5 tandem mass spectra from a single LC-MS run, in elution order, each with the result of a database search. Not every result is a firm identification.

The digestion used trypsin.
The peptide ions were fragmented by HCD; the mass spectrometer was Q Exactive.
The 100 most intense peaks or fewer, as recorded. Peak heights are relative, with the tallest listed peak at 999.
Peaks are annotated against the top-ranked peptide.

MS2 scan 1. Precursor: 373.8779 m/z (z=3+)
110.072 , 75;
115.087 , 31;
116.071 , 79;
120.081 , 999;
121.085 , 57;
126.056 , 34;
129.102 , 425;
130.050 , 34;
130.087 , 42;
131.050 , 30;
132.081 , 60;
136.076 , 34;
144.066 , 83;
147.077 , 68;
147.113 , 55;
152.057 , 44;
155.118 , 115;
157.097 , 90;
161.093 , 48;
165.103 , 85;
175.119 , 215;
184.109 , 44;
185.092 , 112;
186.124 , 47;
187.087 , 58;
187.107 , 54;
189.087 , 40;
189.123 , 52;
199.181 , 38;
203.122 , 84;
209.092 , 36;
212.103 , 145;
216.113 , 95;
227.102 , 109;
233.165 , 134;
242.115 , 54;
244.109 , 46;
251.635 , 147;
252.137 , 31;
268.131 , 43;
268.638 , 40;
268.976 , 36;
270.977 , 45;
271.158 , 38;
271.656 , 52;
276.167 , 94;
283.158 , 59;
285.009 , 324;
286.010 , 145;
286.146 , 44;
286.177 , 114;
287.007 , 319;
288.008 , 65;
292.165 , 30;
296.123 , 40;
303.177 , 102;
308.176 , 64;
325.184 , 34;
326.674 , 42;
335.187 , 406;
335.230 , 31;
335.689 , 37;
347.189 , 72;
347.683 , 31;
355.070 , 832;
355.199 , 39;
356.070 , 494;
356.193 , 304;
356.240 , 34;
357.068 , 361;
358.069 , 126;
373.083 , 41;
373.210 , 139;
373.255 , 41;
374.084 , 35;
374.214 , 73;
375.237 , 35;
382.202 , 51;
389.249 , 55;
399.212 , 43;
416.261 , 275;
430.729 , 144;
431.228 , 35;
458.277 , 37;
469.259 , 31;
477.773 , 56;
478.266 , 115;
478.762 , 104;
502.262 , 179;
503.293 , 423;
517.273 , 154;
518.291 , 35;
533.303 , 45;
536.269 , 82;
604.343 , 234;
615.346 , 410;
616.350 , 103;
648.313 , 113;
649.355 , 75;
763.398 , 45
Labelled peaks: 175.119 (y1), 276.167 (y2), 389.249 (y3), 518.291 (y4), 615.346 (y5), 308.176 (y5^2+), 186.124 (y3-H2O^2+), 477.773 (y8-H2O^2+), 478.266 (y8-NH3^2+), 120.081 (F immonium), 121.085 (F immonium isotope), 616.350 (y5 isotope)
Call: FQTKPELTR
Confidence: 80%

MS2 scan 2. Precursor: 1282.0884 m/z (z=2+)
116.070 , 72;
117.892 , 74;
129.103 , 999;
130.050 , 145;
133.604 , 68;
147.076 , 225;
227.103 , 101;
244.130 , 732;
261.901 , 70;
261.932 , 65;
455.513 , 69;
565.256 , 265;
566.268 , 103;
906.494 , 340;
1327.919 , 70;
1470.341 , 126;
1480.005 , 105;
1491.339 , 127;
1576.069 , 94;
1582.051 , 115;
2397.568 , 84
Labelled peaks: nothing assigned
Call: not identified

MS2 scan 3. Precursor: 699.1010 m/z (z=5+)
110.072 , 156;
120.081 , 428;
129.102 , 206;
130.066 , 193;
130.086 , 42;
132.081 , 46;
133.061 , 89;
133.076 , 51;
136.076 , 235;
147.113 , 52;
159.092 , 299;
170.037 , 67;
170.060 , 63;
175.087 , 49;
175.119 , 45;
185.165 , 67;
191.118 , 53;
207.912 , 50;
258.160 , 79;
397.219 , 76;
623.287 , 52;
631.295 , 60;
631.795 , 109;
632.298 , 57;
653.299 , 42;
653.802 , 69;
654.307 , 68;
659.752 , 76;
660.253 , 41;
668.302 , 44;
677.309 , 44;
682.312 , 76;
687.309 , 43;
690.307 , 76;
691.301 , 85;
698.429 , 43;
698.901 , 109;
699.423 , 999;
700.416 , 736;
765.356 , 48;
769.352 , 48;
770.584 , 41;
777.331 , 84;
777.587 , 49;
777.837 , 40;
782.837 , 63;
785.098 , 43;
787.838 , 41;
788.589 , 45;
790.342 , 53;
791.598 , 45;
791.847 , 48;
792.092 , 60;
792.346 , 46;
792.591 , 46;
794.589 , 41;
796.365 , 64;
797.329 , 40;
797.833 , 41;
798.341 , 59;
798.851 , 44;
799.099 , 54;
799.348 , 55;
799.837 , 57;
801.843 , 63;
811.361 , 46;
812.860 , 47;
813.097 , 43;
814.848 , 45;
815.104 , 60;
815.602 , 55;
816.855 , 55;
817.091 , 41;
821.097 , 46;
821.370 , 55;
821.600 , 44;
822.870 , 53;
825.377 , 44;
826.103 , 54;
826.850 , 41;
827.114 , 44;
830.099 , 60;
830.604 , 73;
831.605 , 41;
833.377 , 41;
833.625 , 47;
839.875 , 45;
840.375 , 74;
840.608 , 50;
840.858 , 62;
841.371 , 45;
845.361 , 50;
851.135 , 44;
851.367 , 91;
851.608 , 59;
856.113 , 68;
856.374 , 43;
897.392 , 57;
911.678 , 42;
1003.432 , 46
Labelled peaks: nothing assigned
Call: unknown

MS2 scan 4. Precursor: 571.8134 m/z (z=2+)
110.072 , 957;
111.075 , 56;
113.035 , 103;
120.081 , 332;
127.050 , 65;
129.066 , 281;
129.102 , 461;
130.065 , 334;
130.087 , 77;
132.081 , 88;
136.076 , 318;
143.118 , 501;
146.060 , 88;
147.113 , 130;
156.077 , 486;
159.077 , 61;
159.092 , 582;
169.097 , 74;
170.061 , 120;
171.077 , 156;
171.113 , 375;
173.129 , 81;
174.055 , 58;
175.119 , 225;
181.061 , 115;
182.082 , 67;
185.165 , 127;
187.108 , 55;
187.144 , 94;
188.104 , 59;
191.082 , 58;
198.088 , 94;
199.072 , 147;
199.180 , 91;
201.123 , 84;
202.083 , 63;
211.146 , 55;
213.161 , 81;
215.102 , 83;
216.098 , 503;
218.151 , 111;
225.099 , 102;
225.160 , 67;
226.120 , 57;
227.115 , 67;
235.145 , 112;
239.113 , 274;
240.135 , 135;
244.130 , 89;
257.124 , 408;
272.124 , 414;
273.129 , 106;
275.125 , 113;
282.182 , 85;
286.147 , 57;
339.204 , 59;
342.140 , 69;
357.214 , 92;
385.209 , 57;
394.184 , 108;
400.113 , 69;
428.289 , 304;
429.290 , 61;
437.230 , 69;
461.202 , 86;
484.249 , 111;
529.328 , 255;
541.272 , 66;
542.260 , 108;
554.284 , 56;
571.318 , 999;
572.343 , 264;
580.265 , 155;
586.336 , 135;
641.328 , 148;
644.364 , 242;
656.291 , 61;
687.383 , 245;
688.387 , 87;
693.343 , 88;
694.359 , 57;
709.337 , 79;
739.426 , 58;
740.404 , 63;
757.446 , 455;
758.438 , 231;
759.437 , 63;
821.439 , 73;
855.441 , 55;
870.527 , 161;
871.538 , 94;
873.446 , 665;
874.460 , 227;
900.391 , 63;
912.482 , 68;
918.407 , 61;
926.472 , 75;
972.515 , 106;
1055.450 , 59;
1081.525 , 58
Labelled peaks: nothing assigned
Call: no confident match

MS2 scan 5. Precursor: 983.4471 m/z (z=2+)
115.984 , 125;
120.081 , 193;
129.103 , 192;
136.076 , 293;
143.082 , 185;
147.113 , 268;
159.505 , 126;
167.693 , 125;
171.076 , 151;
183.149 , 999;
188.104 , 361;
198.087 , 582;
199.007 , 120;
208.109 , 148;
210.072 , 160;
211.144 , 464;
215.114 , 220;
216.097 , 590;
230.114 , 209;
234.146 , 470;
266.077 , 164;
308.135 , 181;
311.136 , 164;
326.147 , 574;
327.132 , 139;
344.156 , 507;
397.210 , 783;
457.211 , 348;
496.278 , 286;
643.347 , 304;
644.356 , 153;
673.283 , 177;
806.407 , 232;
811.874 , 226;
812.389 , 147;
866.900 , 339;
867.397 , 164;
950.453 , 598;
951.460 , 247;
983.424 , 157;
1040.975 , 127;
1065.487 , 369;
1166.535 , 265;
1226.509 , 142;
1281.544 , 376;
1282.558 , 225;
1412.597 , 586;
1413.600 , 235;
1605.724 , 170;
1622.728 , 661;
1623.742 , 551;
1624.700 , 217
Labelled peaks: nothing assigned
Call: unknown